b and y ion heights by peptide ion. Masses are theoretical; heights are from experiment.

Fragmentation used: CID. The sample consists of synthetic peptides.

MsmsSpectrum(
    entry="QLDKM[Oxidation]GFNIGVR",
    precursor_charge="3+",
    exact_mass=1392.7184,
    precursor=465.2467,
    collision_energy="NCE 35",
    peak_mz=np.array([166.108, 175.119, 222.650, 242.150, 243.140, 274.187, 279.672, 331.209, 345.168, 353.206, 357.177, 418.702, 444.293, 455.234, 475.724, 485.272, 519.282, 532.266, 558.336, 576.795, 610.311, 632.307, 633.337, 689.329, 705.404, 762.426, 836.397]),
    height=np.array([1, 6, 5, 5, 1, 8, 6, 100, 8, 4, 2, 11, 41, 31, 9, 1, 14, 14, 48, 63, 5, 3, 10, 9, 2, 3, 1]),
    ann=["y3^2+", "y1", "y4^2+", "b2", "b4^2+", "y2", "y5^2+", "y3", "b6^2+", "y6^2+", "b3", "b7^2+", "y4", "y8^2+", "b8^2+", "b4", "y9^2+", "b9^2+", "y5", "y10^2+", "b11^2+", "b5", "y11^2+", "b6", "y6", "y7", "b7"]
)

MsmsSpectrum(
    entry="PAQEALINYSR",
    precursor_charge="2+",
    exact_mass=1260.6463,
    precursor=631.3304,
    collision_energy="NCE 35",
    peak_mz=np.array([262.151, 297.156, 383.216, 418.735, 425.214, 426.198, 483.256, 497.235, 539.257, 547.285, 610.320, 652.341, 723.404, 765.425, 836.462, 837.446, 965.505, 1000.510, 1087.542, 1093.564, 1164.601]),
    height=np.array([11, 29, 1, 1, 25, 29, 1, 34, 100, 18, 53, 91, 35, 74, 66, 22, 53, 8, 4, 33, 9]),
    ann=["y2", "b3", "y6^2+", "y7^2+", "y3", "b4", "y8^2+", "b5", "y4", "y9^2+", "b6", "y5", "b7", "y6", "y7", "b8", "y8", "b9", "b10", "y9", "y10"]
)

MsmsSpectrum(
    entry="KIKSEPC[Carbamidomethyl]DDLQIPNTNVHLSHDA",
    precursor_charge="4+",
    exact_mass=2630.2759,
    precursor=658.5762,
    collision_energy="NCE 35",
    peak_mz=np.array([196.123, 205.082, 215.090, 227.110, 228.474, 229.160, 242.186, 260.133, 281.818, 298.147, 320.160, 340.162, 342.141, 342.208, 358.503, 370.281, 389.696, 396.197, 402.195, 422.223, 429.173, 439.890, 457.313, 476.578, 479.737, 482.576, 497.241, 508.929, 520.271, 537.250, 542.257, 546.943, 554.263, 558.613, 580.626, 586.356, 593.792, 602.789, 618.640, 650.299, 651.663, 679.316, 682.650, 683.409, 697.349, 714.364, 723.360, 725.664, 778.384, 779.902, 797.373, 809.741, 819.911, 835.068, 837.416, 843.439, 870.435, 892.427, 894.929, 927.457, 958.466, 976.991, 993.475, 1023.471, 1045.520, 1073.493, 1107.518, 1131.508, 1145.578, 1186.577, 1195.556, 1204.571, 1252.098, 1271.621, 1314.636, 1317.655, 1427.720, 1558.797]),
    height=np.array([1, 1, 1, 1, 1, 1, 4, 1, 1, 1, 1, 3, 4, 4, 2, 3, 1, 2, 8, 4, 7, 4, 3, 6, 10, 2, 3, 2, 5, 21, 8, 2, 6, 17, 5, 19, 53, 100, 4, 18, 1, 11, 14, 8, 7, 84, 17, 2, 4, 14, 5, 6, 2, 15, 11, 6, 2, 5, 6, 6, 4, 3, 4, 1, 1, 6, 2, 1, 1, 5, 1, 12, 1, 1, 1, 1, 1, 1]),
    ann=["b5^3+", "y2", "y4^2+", "y6^3+", "b6^3+", "b4^2+", "b2", "y7^3+", "b7^3+", "y8^3+", "b8^3+", "y6^2+", "y3", "b6^2+", "b9^3+", "b3", "y7^2+", "b10^3+", "y11^3+", "b7^2+", "y4", "y12^3+", "b4", "b12^3+", "b8^2+", "y13^3+", "y9^2+", "b13^3+", "y14^3+", "b9^2+", "y5", "b14^3+", "y10^2+", "y15^3+", "b15^3+", "b5", "b10^2+", "y11^2+", "b16^3+", "y17^3+", "b17^3+", "y6", "y18^3+", "b6", "b18^3+", "b12^2+", "y13^2+", "y19^3+", "y7", "y14^2+", "y21^3+", "b21^3+", "b14^2+", "y22^3+", "y15^2+", "b7", "b15^2+", "y8", "y16^2+", "b16^2+", "b8", "b17^2+", "y9", "y18^2+", "b18^2+", "b9", "y10", "y20^2+", "b20^2+", "b10", "y21^2+", "y11", "y22^2+", "b22^2+", "b11", "y12", "b12", "y14"]
)